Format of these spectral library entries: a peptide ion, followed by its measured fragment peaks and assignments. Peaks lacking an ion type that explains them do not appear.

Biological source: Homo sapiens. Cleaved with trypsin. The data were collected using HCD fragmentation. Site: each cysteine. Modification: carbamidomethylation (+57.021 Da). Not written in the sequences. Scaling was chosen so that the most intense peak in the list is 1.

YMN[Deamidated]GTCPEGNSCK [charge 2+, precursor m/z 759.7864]
129.102 / 0.205 y1-H2O+
130.086 / 0.050 y1-NH3+
136.076 / 0.490 imm. Y
147.113 / 0.197 y1+
267.116 / 1.000 a2+
274.104 / 0.056 int. N[Deamidated]GT
295.113 / 0.111 b2+
307.144 / 0.105 y2+
394.179 / 0.129 y3+
476.186 / 0.124 y8++
508.217 / 0.055 y4+
565.242 / 0.275 y5+
603.731 / 0.063 y11-H2O++
669.249 / 0.055 y12-H2O++
678.254 / 0.064 y12++
678.753 / 0.098 y12++ iso1
791.336 / 0.853 y7+
951.362 / 0.218 y8+
1052.409 / 0.101 y9+
1109.424 / 0.055 y10+
1206.444 / 0.049 y11-H2O+
1207.443 / 0.129 y11-NH3+
1224.461 / 0.578 y11+
Confidence: 0.99

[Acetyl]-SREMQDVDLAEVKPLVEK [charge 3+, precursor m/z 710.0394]
129.102 / 0.540 y1-H2O+
130.086 / 0.157 y1-NH3+
147.113 / 0.347 y1+
201.124 / 0.158 int. DL-CO
229.118 / 0.173 int. DL
258.145 / 0.143 y2-H2O+
506.806 / 0.156 y9++
546.228 / 0.154 b4+
563.352 / 0.144 y10++
585.362 / 0.479 y5+
674.297 / 0.141 b5+
713.457 / 0.236 y6+
789.317 / 0.517 b6+
812.530 / 0.232 y7+
888.382 / 0.159 b7+
941.570 / 0.298 y8+
1003.413 / 1.000 b8+
1012.613 / 0.335 y9+
1116.497 / 0.229 b9+
1187.552 / 0.252 b10+
1316.586 / 0.186 b11+
1415.644 / 0.141 b12+
Confidence: 0.99

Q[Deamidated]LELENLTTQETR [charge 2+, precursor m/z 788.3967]
175.118 / 0.483 y1+
215.138 / 0.610 a2+
225.123 / 0.414 b2-H2O+
243.133 / 0.589 b2+
276.165 / 0.270 y2+
354.164 / 0.463 b3-H2O+
357.173 / 0.174 int. LEN
372.175 / 0.484 b3+
405.208 / 0.165 y3+
485.257 / 0.242 b4+
533.266 / 0.189 y4+
634.312 / 0.429 y5+
735.361 / 0.925 y6+
779.382 / 0.270 precursor-H2O++
848.444 / 0.411 y7+
962.487 / 1.000 y8+
1091.528 / 0.804 y9+
1204.610 / 0.483 y10+
1333.659 / 0.278 y11+
Confidence: 0.99